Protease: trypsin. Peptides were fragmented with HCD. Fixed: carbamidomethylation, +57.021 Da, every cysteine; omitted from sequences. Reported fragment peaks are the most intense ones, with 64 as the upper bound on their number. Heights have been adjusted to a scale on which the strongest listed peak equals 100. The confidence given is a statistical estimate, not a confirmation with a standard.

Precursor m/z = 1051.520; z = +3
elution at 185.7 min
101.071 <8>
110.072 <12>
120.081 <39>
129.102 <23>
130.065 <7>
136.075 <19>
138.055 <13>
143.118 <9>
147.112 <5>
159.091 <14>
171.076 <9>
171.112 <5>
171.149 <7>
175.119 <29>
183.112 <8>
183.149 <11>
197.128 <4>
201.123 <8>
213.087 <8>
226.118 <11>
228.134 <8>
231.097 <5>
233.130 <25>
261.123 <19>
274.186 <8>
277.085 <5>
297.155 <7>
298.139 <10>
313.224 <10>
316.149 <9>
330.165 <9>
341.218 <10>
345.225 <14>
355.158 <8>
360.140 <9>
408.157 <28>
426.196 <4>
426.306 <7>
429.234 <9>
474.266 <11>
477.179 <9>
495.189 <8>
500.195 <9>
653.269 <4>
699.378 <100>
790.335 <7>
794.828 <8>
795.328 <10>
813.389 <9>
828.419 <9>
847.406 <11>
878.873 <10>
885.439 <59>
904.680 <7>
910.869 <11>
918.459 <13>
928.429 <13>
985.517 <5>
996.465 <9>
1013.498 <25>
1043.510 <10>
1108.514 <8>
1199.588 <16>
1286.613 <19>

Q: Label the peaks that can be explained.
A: 101.071 = imm(Q) | 120.081 = imm(F) | 136.075 = imm(Y) | 143.118 = int AV-CO | 159.091 = imm(W) | 171.112 = int AV | 175.119 = y(1) | 226.118 = int PQ | 233.130 = int PY-CO | 261.123 = int PY | 274.186 = y(2) | 298.139 = b(3)-H2O | 313.224 = int IAK | 316.149 = b(3) | 330.165 = int SEL | 345.225 = y(3) | 355.158 = int EPQ | 408.157 = int PYM[+15.9949] | 426.196 = int PQEA | 426.306 = int LIAK | 429.234 = b(4) | 474.266 = y(4) | 495.189 = int PYM[+15.9949]S | 699.378 = y(6) | 828.419 = y(7) | 885.439 = y(8) | 985.517 = b(9) | 996.465 = y(9)-NH3 | 1013.498 = y(9) | 1199.588 = y(10) | 1286.613 = y(11)

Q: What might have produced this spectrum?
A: VSELIAKEDVDFLPYM[+15.9949]SWQGEPQEAVR
Posterior probability: 90%
Alternatives: none close